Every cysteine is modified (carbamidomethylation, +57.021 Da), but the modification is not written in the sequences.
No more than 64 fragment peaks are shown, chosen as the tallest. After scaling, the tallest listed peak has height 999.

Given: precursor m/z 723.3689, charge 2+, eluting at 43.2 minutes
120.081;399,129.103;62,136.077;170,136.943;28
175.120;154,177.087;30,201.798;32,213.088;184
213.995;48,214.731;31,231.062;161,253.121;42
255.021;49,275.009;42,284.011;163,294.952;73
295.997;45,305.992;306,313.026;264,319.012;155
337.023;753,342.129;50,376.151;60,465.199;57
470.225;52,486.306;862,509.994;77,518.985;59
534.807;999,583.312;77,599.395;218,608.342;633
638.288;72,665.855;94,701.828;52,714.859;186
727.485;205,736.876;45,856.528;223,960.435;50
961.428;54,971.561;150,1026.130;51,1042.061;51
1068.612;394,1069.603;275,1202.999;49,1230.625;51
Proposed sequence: N[Deamidated]DFPDEKIPTLR, very high, 99%
Formula: C64H100N16O22; Mass error: +2.4 ppm; Intensity explained: 61%; Protein match: Glycerophosphodiester phosphodiesterase 1 (GDE1, Q9NZC3); Position in protein: 147-158; Taxon: Homo sapiens; Measured neutral mass: 1444.723 Da
Peak annotations: 534.807 y9++, 486.306 y4, 608.342 y10++, 120.081 imm(F), 1068.612 y9, 856.528 y7, 599.395 y5, 727.485 y6, 714.859 p-NH3++, 213.088 internal PD, 231.062 b2, 175.120 y1, 971.561 y8, 665.855 y11++, 583.312 internal PDEKI, 470.225 internal PDEK, 960.435 b8, 342.129 internal PDE

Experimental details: The origin of the sample is Homo sapiens. Digested with trypsin. The experiment used HCD for fragmentation.